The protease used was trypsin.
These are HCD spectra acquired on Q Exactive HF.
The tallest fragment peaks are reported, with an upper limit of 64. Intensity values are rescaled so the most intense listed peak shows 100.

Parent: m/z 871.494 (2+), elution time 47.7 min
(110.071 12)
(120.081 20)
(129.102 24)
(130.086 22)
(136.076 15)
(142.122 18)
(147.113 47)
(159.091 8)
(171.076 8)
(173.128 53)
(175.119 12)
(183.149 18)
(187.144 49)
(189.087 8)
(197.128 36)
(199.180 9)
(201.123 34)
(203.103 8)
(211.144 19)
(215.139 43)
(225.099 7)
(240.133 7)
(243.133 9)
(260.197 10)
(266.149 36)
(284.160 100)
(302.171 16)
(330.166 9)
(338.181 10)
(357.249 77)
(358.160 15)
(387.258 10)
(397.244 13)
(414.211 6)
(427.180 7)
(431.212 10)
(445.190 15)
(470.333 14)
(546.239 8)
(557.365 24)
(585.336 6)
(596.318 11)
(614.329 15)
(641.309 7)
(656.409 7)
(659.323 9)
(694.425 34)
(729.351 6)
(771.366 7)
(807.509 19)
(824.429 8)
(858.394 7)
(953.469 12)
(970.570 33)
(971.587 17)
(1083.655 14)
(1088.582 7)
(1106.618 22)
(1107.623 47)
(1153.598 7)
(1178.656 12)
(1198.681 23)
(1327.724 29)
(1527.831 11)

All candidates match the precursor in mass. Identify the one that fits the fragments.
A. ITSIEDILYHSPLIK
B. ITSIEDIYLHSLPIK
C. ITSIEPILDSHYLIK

Option B. The matched b and y ions number 13 for A, 15 for B and 7 for C.

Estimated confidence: 0.99
Peaks accounted for:
110.071 imm. H
129.102 y(1)-H2O
130.086 y(1)-NH3
136.076 imm. Y
147.113 y(1)
171.076 internal-TS-H2O
173.128 internal-SI-CO
183.149 internal-LP-CO
187.144 a(2)
189.087 internal-TS
197.128 b(2)-H2O
201.123 internal-SI
211.144 internal-LP
215.139 b(2)
225.099 internal-HS
243.133 internal-IE
260.197 y(2)
284.160 b(3)-H2O
302.171 b(3)
330.166 internal-SIE
338.181 internal-LHS
357.249 y(3)
358.160 internal-IED
397.244 b(4)-H2O
414.211 internal-YLH
431.212 internal-TSIE
445.190 internal-SIED
470.333 y(4)
557.365 y(5)
641.309 b(6)-H2O
659.323 b(6)
694.425 y(6)
807.509 y(7)
970.570 y(8)
1083.655 y(9)
1198.681 y(10)
1327.724 y(11)
1527.831 y(13)